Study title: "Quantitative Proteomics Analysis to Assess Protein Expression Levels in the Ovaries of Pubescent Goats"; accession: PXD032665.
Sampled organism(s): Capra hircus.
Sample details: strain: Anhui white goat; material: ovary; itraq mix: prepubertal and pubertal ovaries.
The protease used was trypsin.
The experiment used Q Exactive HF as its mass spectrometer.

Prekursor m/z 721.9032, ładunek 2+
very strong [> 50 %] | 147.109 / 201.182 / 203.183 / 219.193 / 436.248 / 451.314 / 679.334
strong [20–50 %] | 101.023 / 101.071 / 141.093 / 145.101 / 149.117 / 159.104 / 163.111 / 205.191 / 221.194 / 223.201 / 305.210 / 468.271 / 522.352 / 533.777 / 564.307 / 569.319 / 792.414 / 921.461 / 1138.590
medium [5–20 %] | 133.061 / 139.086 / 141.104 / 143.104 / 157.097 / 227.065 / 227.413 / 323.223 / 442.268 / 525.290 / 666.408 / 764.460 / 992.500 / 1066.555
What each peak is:
- y1+ +K[iTRAQ8plex], 451.314
- y2+ +A, 522.352
- b1+ +[iTRAQ8plex]-M, 436.248
- b2+ +Q, 564.307
- b3+ +D, 679.334
- b4+ +L, 792.414
- b5+ +E, 921.461
- b6+ +A, 992.500
- Q immonium, 101.071
- whole tag, 305.210
Plausible peptides:
  [iTRAQ8plex]-MQDLEAK[iTRAQ8plex] [99%]
Modified residues: an iTRAQ 8-plex tag on the N-terminus and an iTRAQ 8-plex tag on K7; Mass error: -9.8 ppm; Explained intensity: 30%; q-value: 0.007; Stretches of unproven order: none